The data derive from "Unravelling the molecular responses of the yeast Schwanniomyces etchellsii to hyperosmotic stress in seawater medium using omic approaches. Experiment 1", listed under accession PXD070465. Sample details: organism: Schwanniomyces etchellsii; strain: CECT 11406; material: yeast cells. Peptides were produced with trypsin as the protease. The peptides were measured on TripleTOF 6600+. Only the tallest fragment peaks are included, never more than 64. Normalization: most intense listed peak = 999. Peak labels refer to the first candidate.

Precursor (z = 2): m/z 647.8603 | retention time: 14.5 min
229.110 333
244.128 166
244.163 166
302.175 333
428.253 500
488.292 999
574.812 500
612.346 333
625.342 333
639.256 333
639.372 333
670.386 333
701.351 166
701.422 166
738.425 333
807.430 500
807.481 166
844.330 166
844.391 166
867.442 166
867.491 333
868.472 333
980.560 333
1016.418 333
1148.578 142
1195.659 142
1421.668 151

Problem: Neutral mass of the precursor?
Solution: 1293.706 Da, from (m/z − 1.00728) × 2.

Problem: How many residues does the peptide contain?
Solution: It contains 11 residues.

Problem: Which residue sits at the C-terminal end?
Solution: Lysine, K.

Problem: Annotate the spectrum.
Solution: 244.128: DK internal, 428.253: b_4, 488.292: y_4, 574.812: b_10 2+, 612.346: y_10 2+, 625.342: y_5, 670.386: b_6, 738.425: y_6, 807.430: b_7, 867.491: y_7, 980.560: y_8

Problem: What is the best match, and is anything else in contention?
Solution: ADKLELHPMLK
ID confidence: 0.99
Competing matches: n/a

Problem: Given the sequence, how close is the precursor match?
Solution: Calculation gives m/z 647.8630, hence an error of -4.2 ppm.

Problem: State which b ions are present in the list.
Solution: b4, b6, b7 and b10.